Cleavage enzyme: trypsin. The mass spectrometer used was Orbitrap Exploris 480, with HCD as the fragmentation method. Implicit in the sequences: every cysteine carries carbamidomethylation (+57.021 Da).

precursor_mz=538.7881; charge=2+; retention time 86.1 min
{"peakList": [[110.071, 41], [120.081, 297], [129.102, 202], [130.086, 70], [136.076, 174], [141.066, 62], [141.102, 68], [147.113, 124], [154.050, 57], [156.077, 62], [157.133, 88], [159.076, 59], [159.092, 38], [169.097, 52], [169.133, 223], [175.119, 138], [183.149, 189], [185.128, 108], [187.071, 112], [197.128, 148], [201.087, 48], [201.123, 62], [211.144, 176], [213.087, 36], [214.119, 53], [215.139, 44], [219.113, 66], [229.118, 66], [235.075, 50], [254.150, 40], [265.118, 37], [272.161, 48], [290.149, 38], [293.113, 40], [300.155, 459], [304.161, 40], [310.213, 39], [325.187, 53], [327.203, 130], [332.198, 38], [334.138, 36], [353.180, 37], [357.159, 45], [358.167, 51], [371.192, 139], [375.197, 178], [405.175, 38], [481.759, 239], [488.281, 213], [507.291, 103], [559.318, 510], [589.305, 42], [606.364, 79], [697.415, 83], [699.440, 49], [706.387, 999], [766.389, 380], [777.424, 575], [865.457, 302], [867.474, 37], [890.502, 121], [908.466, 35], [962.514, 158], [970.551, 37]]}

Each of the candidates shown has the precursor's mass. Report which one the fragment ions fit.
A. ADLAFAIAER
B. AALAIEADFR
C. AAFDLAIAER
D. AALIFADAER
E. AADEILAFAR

Which one? A, ADLAFAIAER. The counts of b and y ions that match are 11 for A, 2 for B, 8 for C, 3 for D and 1 for E.

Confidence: 99%
Annotation: Imm-F (120.081) | int. LA-CO (157.133) | a2 (159.076) | y1 (175.119) | int. LA (185.128) | b2 (187.071) | int. AE (201.087) | int. DL-CO (201.123) | int. AF (219.113) | int. DL (229.118) | a3 (272.161) | int. AFA (290.149) | b3 (300.155) | y2 (304.161) | int. LAF (332.198) | b4-H2O (353.180) | b4 (371.192) | y3 (375.197) | y4 (488.281) | y5 (559.318) | y6 (706.387) | y7 (777.424) | y8 (890.502)
Likely also present: LPVCVGFGVK (2+, m/z 538.30): y1 (147.113) | b2 (211.144) | b3 (310.213) | y5 (507.291) | y6 (606.364) | y7 (766.389) | y8 (865.457) | y9 (962.514)